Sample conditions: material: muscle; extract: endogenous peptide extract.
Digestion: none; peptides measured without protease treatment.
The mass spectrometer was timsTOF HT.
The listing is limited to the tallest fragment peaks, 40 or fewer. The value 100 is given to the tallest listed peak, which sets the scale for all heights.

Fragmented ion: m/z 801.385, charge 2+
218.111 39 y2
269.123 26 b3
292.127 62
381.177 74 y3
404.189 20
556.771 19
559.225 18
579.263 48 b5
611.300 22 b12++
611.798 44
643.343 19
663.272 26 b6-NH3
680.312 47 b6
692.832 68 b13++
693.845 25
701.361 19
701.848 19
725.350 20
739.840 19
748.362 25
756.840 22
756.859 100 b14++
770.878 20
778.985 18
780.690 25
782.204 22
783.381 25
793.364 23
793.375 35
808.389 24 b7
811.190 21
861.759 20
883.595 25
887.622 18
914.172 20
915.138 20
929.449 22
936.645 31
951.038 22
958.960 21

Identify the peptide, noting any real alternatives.
PGNYFTKGGADLYQA 0.99